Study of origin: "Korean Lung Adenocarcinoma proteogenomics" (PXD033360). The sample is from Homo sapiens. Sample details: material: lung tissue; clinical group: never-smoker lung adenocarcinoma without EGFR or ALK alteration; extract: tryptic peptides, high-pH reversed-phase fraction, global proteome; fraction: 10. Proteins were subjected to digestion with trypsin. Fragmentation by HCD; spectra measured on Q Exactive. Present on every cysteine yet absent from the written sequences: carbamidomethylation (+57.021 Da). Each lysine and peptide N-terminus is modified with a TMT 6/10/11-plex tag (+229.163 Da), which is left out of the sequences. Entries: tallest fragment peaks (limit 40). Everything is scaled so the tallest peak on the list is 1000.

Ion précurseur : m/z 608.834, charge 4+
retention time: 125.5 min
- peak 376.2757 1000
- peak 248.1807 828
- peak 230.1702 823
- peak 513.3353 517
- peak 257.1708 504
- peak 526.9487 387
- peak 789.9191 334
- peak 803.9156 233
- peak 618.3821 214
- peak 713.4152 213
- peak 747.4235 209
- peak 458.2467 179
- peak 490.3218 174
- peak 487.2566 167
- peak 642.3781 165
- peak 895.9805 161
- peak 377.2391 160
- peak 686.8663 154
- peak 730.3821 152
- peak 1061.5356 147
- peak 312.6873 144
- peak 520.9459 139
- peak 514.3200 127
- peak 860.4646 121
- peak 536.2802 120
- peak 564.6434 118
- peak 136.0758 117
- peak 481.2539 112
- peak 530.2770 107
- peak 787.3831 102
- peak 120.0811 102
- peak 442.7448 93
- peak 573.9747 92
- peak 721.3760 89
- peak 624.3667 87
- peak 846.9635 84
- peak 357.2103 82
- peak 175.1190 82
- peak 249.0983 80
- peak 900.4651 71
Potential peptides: {"STPAAVGAM[Oxidation]EDKSAEHK": "highly likely"}
Modified residues: oxidation on M9 | Elemental formula: C95[13C]12H177N24[15N]3O34S | Calculated mass: 2431.2986 Da | Intensity explained: 42% | Cleavages seen: 4 of 16 | Precursor neutral mass: 2431.307 Da
Interpreted peaks: tag ion 230.17, y2++ 257.17, y3-H2O++ 312.69, y4++ 357.21, y1 376.28, y2 513.34, y3-H2O 624.37, y3 642.38, y4 713.42, b14++ 895.98